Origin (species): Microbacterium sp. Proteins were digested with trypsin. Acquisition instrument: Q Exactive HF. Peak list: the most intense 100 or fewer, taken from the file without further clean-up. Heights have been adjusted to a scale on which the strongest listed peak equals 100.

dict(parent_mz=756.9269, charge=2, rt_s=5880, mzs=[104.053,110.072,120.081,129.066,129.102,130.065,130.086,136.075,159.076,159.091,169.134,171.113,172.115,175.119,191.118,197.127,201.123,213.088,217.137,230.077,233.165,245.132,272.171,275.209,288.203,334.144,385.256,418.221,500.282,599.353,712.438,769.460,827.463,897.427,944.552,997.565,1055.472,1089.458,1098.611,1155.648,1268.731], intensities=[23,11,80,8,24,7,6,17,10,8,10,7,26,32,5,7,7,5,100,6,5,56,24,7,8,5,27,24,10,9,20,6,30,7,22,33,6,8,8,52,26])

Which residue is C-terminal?
Arginine (R).

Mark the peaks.
217.137 is a(2), 245.132 is b(2), 1155.648 is y(11), 997.565 is y(9), 175.119 is y(1), 827.463 is y(7), 385.256 is y(3), 1268.731 is y(12), 272.171 is y(2), 104.053 is Imm-M, 712.438 is y(6), 500.282 is y(4), 159.076 is int(GT), 599.353 is y(5), 1098.611 is y(10), 171.113 is int(IG)

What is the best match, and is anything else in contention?
MIIGTGIDLVDIPR
Confidence: confident, 99%

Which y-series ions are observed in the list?
y1, y2, y3, y4, y5, y6, y7, y9, y10, y11 and y12.

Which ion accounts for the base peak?
The ion a(2) gives the peak at m/z 217.137; it corresponds to the first 2 residues (MI), charge 1+, minus CO.

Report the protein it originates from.
Holo-ACP synthase (NMQ05_04875, A0ACD4B969, Microbacterium maritypicum), residues 1 to 14.

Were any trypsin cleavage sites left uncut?
Zero.